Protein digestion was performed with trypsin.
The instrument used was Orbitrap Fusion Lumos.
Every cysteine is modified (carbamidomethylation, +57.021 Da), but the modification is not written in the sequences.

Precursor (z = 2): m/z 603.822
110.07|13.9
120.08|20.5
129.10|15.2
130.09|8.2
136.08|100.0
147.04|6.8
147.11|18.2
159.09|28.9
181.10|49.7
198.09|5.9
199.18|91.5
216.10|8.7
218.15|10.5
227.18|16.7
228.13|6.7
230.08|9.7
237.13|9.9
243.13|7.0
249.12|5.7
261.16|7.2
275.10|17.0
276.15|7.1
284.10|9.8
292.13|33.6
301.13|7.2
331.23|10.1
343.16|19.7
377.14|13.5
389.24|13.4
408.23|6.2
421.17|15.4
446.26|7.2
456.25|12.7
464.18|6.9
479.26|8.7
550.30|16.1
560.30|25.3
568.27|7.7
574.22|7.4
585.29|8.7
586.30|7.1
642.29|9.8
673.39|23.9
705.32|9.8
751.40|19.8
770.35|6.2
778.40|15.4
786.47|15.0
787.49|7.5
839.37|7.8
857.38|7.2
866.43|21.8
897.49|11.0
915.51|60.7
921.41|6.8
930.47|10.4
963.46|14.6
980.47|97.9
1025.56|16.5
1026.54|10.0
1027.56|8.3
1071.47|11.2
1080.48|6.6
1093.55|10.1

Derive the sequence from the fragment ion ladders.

For the precursor at m/z 603.822 in charge state 2+, the neutral mass is 1205.629 Da.

The y ions, taken from the C-terminus, build up from water plus a proton (19.018):
y1 147.11: +128.09 = K
y2 276.15: +129.04 = E
y3 389.24: +113.09 = L/I
y(n) 751.40: +362.16 = an open gap
y(n) 866.43: +115.03 = D
y(n) 980.47: +114.04 = N
y(n) 1093.55: +113.08 = L/I
What remains between the final y ion and the whole peptide (MH+)? 113.09 = L/I

b ions in order from the N-terminus, measured from a proton (1.007):
b2 227.18: +226.17 = maybe L/I + L/I
b4 456.25: +229.07 = maybe D + N; order not shown

Sequence with mass gaps: LLND[362.16 Da]LEK. Each L may be isoleucine.

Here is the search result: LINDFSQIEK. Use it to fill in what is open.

FSQ accounts for the 362.16 gap (calc. 362.159).
Total: 1205.629 Da calculated, 1205.629 Da from the precursor.

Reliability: 99%
Assignments: {"120.08": "immonium F", "129.10": "y1-H2O", "130.09": "y1-NH3", "147.11": "y1", "199.18": "a2", "227.18": "b2", "276.15": "y2", "343.16": "int(IND)", "377.14": "int(NDF)", "389.24": "y3", "456.25": "b4", "464.18": "int(NDFS)", "751.40": "y6", "866.43": "y7", "980.47": "y8", "1093.55": "y9"}